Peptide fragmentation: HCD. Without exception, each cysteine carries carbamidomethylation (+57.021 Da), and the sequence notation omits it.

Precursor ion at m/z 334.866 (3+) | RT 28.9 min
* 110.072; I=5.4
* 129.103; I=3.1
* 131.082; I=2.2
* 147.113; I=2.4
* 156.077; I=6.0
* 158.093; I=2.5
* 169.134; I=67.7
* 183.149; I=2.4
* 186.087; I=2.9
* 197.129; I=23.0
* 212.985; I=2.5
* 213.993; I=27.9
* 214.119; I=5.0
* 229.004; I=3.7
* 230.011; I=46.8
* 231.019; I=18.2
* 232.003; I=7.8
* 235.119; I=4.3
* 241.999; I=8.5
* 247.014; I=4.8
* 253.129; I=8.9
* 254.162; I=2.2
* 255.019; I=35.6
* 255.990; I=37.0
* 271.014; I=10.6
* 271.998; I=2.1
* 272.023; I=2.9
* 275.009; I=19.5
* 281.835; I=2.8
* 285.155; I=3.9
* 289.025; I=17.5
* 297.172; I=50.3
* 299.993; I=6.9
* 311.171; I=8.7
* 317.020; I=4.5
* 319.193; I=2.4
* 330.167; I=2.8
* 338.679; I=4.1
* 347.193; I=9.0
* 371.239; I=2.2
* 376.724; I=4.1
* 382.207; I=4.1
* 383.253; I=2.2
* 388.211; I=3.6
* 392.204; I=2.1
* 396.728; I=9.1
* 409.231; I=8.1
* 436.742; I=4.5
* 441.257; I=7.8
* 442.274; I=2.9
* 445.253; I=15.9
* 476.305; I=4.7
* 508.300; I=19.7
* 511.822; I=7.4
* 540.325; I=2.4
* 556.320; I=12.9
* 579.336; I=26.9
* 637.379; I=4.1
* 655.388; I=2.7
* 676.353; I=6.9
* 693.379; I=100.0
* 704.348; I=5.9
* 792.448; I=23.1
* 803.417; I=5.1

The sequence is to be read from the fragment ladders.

The precursor sits at m/z 334.866 with charge 3+, so the neutral mass is 1001.576 Da.

y ions read from the C-terminal end; the starting point is water plus a proton (19.018):
y1 156.077: +137.059 = H
y2 253.129: +97.052 = P
y3 409.231: +156.102 = R
y4 508.300: +99.069 = V
y5 579.336: +71.036 = A
y6 693.379: +114.043 = N
y7 792.448: +99.069 = V
Delta (MH+ - last y): 210.14 = maybe L/I + P; order not shown

Together the steps give (210.14 Da)VNAVRPH, with each open stretch written as its mass.

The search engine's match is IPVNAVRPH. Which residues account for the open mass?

210.14 Da is IP, whose residues add up to 210.137.
Peptide mass: 1001.577 Da (calculated).

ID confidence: 0.99
Ions assigned: 693.379 [y6] | 297.172 [y8^3] | 579.336 [y5] | 792.448 [y7] | 508.300 [y4] | 445.253 [y8^2] | 396.728 [y7^2] | 347.193 [y6^2] | 253.129 [y2] | 311.171 [internal-PVN] | 409.231 [y3] | 441.257 [internal-NAVR] | 676.353 [y6-NH3] | 156.077 [y1] | 110.072 [imm(H)] | 436.742 [y8-NH3^2] | 235.119 [y2-H2O] | 338.679 [y6-NH3^2] | 382.207 [internal-PVNA] | 637.379 [internal-PVNAVR] | 285.155 [internal-VNA] | 388.211 [y7-NH3^2] | 183.149 [a2] | 392.204 [y3-NH3]